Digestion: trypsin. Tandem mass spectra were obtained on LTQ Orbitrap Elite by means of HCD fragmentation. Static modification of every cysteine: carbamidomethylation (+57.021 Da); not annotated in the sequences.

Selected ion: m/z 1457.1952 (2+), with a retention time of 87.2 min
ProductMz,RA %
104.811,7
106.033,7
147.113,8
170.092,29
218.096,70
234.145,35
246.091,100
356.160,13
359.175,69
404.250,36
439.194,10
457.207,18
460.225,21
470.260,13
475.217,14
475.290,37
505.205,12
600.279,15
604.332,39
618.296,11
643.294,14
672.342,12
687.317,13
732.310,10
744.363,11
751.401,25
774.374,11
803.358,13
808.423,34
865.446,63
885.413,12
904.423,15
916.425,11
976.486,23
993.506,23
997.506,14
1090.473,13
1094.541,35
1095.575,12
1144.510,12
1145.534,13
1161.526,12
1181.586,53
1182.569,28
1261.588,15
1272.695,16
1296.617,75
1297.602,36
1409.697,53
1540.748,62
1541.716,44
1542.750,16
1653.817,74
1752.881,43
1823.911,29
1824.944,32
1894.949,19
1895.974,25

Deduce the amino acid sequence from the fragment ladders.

Taking the precursor at m/z 1457.1952 with its charge of 2+, we get a neutral mass of 2912.376 Da.

From a start of water plus a proton (19.018), the y ions read from the C-terminal end:
y1 147.113: +128.095 = K
y2 234.145: +87.032 = S
y4 404.250: +170.105 = a gap that could be A + V, or G + L/I
y5 475.290: +71.040 = A
y6 604.332: +129.042 = E
y7 751.401: +147.069 = F
y8 808.423: +57.022 = G
y9 865.446: +57.023 = G
y10 993.506: +128.060 = Q
y11 1094.541: +101.035 = T
y12 1181.586: +87.045 = S
y13 1296.617: +115.031 = D
y14 1409.697: +113.080 = L/I
y15 1540.748: +131.051 = M
y16 1653.817: +113.069 = L/I
y17 1752.881: +99.064 = V
y18 1823.911: +71.030 = A
y19 1894.949: +71.038 = A
Delta (MH+ - last y): 1018.43 = residues not identified by this step

b-ion series, N-terminus onward, starting at 1.007 (a proton):
b2 246.091: +245.084 = a gap that could be M + N
b3 359.175: +113.084 = L/I
b4 460.225: +101.050 = T
b6 618.296: +158.071 = a gap that could be A + S, or G + T
b ion 904.423: +286.127 = residues not identified by this step
b ion 1090.473: +186.050 = a gap that could be A + D, or E + G
b ion 1161.526: +71.053 = A

The complement of y 1894.949 lies 115.02 from b 904.423: D

Result: [gap 245.084]LT[gap 158.071][gap 286.127]DAAVLMLDSTQGGFEA[gap 170.105]SK, incomplete where a mass is shown. I and L are not distinguished.

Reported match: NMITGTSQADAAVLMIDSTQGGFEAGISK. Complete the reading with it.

Gap 245.084 -> NM (245.083)
Gap 158.071 -> GT (158.069)
Gap 286.127 -> SQA (286.128)
Gap 170.105 -> GI (170.106)
The whole peptide comes to 2912.390 Da, against 2912.376 measured.

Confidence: confident, 99%
Interpreted peaks: 147.113: y1 | 218.096: a2 | 234.145: y2 | 246.091: b2 | 359.175: b3 | 404.250: y4 | 460.225: b4 | 475.290: y5 | 600.279: b6-H2O | 604.332: y6 | 618.296: b6 | 687.317: b7-H2O | 751.401: y7 | 808.423: y8 | 865.446: y9 | 904.423: b9 | 976.486: y10-NH3 | 993.506: y10 | 1090.473: b11 | 1094.541: y11 | 1144.510: b12-NH3 | 1161.526: b12 | 1181.586: y12 | 1296.617: y13 | 1409.697: y14 | 1540.748: y15 | 1653.817: y16 | 1752.881: y17 | 1823.911: y18 | 1894.949: y19